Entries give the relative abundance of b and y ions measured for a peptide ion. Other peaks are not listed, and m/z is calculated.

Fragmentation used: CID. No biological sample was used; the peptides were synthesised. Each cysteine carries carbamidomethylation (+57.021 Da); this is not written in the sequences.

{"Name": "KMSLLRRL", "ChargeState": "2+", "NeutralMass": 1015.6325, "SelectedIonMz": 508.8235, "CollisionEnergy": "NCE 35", "productMz": [260.1427, 279.1977, 287.1751, 288.2030, 347.1747, 379.2558, 443.2762, 444.3041, 444.7760, 460.2588, 557.3882, 573.3429, 670.4722, 729.4440, 757.5043, 885.5451, 888.5447], "int": [2, 1, 1, 3, 2, 9, 100, 16, 16, 4, 3, 1, 2, 6, 16, 6, 33], "label": ["b_2", "y_4^2+", "b_5^2+", "y_2", "b_3", "y_6^2+", "b_7^2+", "y_3", "y_7^2+", "b_4", "y_4", "b_5", "y_5", "b_6", "y_6", "b_7", "y_7"]}

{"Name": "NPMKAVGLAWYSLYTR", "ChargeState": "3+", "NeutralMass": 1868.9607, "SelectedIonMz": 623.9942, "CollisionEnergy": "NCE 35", "productMz": [175.1190, 212.1030, 220.1186, 276.1666, 320.1767, 321.1756, 343.1435, 401.7083, 406.2284, 439.2299, 441.7469, 471.2384, 494.7480, 530.2665, 534.7866, 542.2755, 552.3140, 586.8086, 615.3193, 616.3182, 639.3461, 641.3439, 659.8343, 664.8535, 698.3654, 700.3721, 716.3763, 764.4196, 797.9080, 802.4094, 811.4495, 829.9398, 848.4318, 878.4662, 882.4866, 988.4887, 1059.5258, 1068.5659, 1172.6099, 1229.6313, 1231.6293, 1318.6613], "int": [1, 1, 1, 14, 1, 1, 2, 10, 9, 56, 34, 4, 29, 15, 66, 5, 33, 26, 49, 49, 100, 12, 20, 2, 8, 4, 35, 4, 22, 70, 16, 7, 15, 3, 33, 27, 4, 11, 1, 1, 1, 1], "label": ["y_1", "b_2", "y_3^2+", "y_2", "y_5^2+", "b_6^2+", "b_3", "y_6^2+", "b_8^2+", "y_3", "b_9^2+", "b_4", "y_7^2+", "y_8^2+", "b_10^2+", "b_5", "y_4", "y_9^2+", "y_10^2+", "b_11^2+", "y_5", "b_6", "b_12^2+", "y_11^2+", "b_7", "y_12^2+", "b_13^2+", "y_13^2+", "b_14^2+", "y_6", "b_8", "y_14^2+", "b_15^2+", "y_15^2+", "b_9", "y_7", "y_8", "b_10", "y_9", "y_10", "b_11", "b_12"]}

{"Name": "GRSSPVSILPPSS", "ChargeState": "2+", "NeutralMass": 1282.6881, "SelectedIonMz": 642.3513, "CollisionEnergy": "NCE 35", "productMz": [193.0819, 214.1299, 290.1347, 292.6612, 301.1619, 336.1772, 387.1874, 388.1939, 392.7192, 449.2613, 485.2467, 500.2715, 546.3140, 584.3151, 589.8300, 613.3555, 613.8406, 671.3471, 700.3876, 784.4312, 799.4560, 896.5088, 897.5153, 983.5408, 994.5680, 1070.5729, 1091.6207, 1178.6528], "int": [1, 1, 5, 1, 1, 1, 89, 14, 1, 1, 1, 11, 1, 4, 6, 2, 2, 1, 2, 13, 1, 2, 100, 1, 1, 1, 1, 1], "label": ["y_2", "b_2", "y_3", "b_6^2+", "b_3", "b_7^2+", "y_4", "b_4", "b_8^2+", "b_9^2+", "b_5", "y_5", "b_11^2+", "b_6", "b_12^2+", "y_6", "y_12^2+", "b_7", "y_7", "b_8", "y_8", "y_9", "b_9", "y_10", "b_10", "y_11", "b_11", "b_12"]}

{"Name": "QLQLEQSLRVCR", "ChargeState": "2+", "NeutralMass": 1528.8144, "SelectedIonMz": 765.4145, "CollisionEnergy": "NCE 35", "productMz": [242.1499, 335.1496, 370.2085, 395.7213, 434.2180, 459.7505, 483.2926, 524.2719, 580.8138, 590.3192, 598.3433, 612.3351, 644.8431, 678.3586, 701.3852, 703.4032, 740.3937, 790.4352, 827.4258, 918.4938, 940.5098, 1047.5364, 1096.6110, 1160.6205, 1195.6793, 1288.6791, 1355.7100, 1401.7631], "int": [11, 20, 24, 2, 42, 75, 7, 10, 18, 9, 3, 19, 30, 21, 100, 17, 13, 10, 9, 62, 6, 13, 32, 14, 21, 4, 67, 1], "label": ["b_2", "y_2", "b_3", "y_6^2+", "y_3", "y_7^2+", "b_4", "y_8^2+", "y_9^2+", "y_4", "b_10^2+", "b_5", "y_10^2+", "b_11^2+", "y_11^2+", "y_5", "b_6", "y_6", "b_7", "y_7", "b_8", "y_8", "b_9", "y_9", "b_10", "y_10", "b_11", "y_11"]}

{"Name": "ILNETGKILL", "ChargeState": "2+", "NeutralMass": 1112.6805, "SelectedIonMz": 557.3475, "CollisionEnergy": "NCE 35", "productMz": [227.1754, 245.1860, 272.1969, 322.7207, 341.2183, 358.2700, 378.7162, 387.2420, 435.2582, 470.2609, 486.3650, 491.8002, 500.8055, 543.3865, 571.3086, 628.3301, 644.4341, 756.4250, 773.4767, 869.5091, 887.5197, 982.5931, 1000.6037], "int": [19, 19, 1, 1, 7, 3, 2, 1, 35, 16, 3, 65, 6, 22, 11, 3, 30, 21, 11, 100, 59, 54, 3], "label": ["b_2", "y_2", "y_5^2+", "y_6^2+", "b_3", "y_3", "b_7^2+", "y_7^2+", "b_8^2+", "b_4", "y_4", "b_9^2+", "y_9^2+", "y_5", "b_5", "b_6", "y_6", "b_7", "y_7", "b_8", "y_8", "b_9", "y_9"]}

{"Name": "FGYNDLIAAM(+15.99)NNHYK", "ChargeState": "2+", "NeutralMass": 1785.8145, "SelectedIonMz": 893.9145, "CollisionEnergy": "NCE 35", "productMz": [310.1761, 368.1605, 447.2003, 447.2350, 482.2034, 539.2609, 561.2780, 597.2303, 653.3165, 675.3209, 710.3144, 710.3379, 739.3301, 791.8696, 820.3803, 820.8618, 822.3563, 823.3985, 894.4356, 964.4305, 965.4727, 1077.5146, 1112.5081, 1190.5986, 1226.5510, 1305.6256, 1340.5940, 1419.6686, 1477.6528, 1582.7318, 1639.7533, 1640.7162], "int": [5, 2, 3, 3, 4, 3, 8, 14, 2, 13, 19, 19, 4, 9, 8, 20, 25, 23, 1, 100, 34, 40, 5, 19, 4, 2, 1, 1, 7, 1, 2, 3], "label": ["y_2", "b_3", "y_7^2+", "y_3", "b_4", "y_9^2+", "y_4", "b_5", "y_11^2+", "y_5", "b_6", "y_12^2+", "b_13^2+", "y_13^2+", "y_14^2+", "b_14^2+", "y_6", "b_7", "b_8", "y_8", "b_9", "y_9", "b_10", "y_10", "b_11", "y_11", "b_12", "y_12", "b_13", "y_13", "y_14", "b_14"]}

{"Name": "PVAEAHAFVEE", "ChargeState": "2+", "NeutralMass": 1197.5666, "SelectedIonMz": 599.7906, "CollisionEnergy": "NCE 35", "productMz": [197.1284, 268.1656, 277.1030, 303.1557, 338.6743, 376.1714, 397.2082, 412.2085, 461.7427, 466.2114, 468.2453, 523.2399, 526.2640, 551.2642, 594.2770, 605.3042, 676.3413, 731.3359, 802.3730, 823.4097, 922.4781, 931.4156, 1002.4527, 1051.5208, 1101.5211], "int": [6, 3, 9, 1, 4, 8, 4, 15, 21, 1, 2, 5, 100, 1, 1, 3, 13, 3, 6, 30, 67, 6, 36, 25, 3], "label": ["b_2", "b_3", "y_2", "b_6^2+", "b_7^2+", "y_3", "b_4", "b_8^2+", "b_9^2+", "y_8^2+", "b_5", "y_4", "b_10^2+", "y_10^2+", "y_5", "b_6", "b_7", "y_6", "y_7", "b_8", "b_9", "y_8", "y_9", "b_10", "y_10"]}

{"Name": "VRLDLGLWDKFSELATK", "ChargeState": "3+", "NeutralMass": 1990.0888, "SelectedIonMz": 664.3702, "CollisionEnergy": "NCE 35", "productMz": [248.1605, 256.1768, 281.1658, 299.1896, 319.1976, 324.6818, 327.7003, 369.2609, 384.2423, 398.2160, 432.2816, 462.2635, 477.2820, 484.2878, 519.7769, 534.7955, 561.3243, 597.3719, 612.8166, 648.3563, 654.3933, 669.3586, 672.3771, 697.8694, 715.8932, 754.4114, 767.4774, 780.4145, 795.4247, 811.9249, 836.9565, 868.4669, 872.4750, 922.9989, 923.5197, 946.5175, 953.5567, 1038.5466, 1068.5836, 1196.6786, 1224.6259, 1337.7100, 1343.7471, 1430.7791], "int": [11, 3, 1, 1, 6, 1, 1, 2, 2, 3, 25, 30, 4, 54, 14, 3, 12, 17, 22, 47, 24, 1, 11, 6, 2, 58, 98, 23, 100, 2, 10, 7, 20, 5, 29, 1, 41, 21, 63, 7, 3, 1, 1, 1], "label": ["y_2", "b_2", "y_5^2+", "b_5^2+", "y_3", "y_6^2+", "b_6^2+", "b_3", "b_7^2+", "y_7^2+", "y_4", "y_8^2+", "b_8^2+", "b_4", "y_9^2+", "b_9^2+", "y_5", "b_5", "y_10^2+", "y_6", "b_6", "y_11^2+", "b_11^2+", "y_12^2+", "b_12^2+", "y_13^2+", "b_7", "b_13^2+", "y_7", "y_14^2+", "b_14^2+", "y_15^2+", "b_15^2+", "b_16^2+", "y_8", "y_16^2+", "b_8", "y_9", "b_9", "b_10", "y_10", "y_11", "b_11", "b_12"]}

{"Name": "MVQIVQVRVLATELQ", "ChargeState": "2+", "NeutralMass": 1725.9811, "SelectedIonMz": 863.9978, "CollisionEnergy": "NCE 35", "productMz": [260.1605, 359.1747, 389.2031, 465.2744, 472.2588, 490.2508, 527.3155, 561.2878, 571.3272, 583.8575, 619.3761, 628.3721, 669.9000, 674.3719, 684.9141, 699.3858, 734.4213, 748.9434, 773.4404, 790.9633, 798.4542, 798.4776, 929.5414, 954.5554, 1028.6099, 1053.6238, 1156.6685, 1166.7078, 1237.7449, 1255.7368, 1338.7926, 1368.8209, 1467.8352, 1496.8795, 1580.9193], "int": [4, 9, 5, 4, 5, 11, 3, 19, 4, 3, 7, 4, 13, 11, 9, 6, 36, 12, 13, 100, 41, 41, 8, 6, 5, 10, 7, 49, 25, 9, 28, 15, 13, 2, 11], "label": ["y_2", "b_3", "y_3", "y_8^2+", "b_4", "y_4", "b_9^2+", "y_5", "b_5", "b_10^2+", "b_11^2+", "y_11^2+", "b_12^2+", "y_6", "y_12^2+", "b_6", "b_13^2+", "y_13^2+", "y_7", "b_14^2+", "b_7", "y_14^2+", "y_8", "b_8", "y_9", "b_9", "y_10", "b_10", "b_11", "y_11", "b_12", "y_12", "b_13", "y_13", "b_14"]}

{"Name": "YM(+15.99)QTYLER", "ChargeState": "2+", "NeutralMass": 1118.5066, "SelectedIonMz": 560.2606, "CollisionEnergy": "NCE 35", "productMz": [175.1190, 304.1616, 311.1060, 341.1819, 405.2112, 417.2456, 439.1646, 478.7289, 540.2123, 580.3090, 681.3566, 703.2756, 809.4152, 816.3597, 945.4022, 956.4506], "int": [5, 10, 26, 1, 2, 17, 11, 20, 8, 20, 32, 6, 100, 3, 2, 3], "label": ["y_1", "y_2", "b_2", "y_5^2+", "y_6^2+", "y_3", "b_3", "y_7^2+", "b_4", "y_4", "y_5", "b_5", "y_6", "b_6", "b_7", "y_7"]}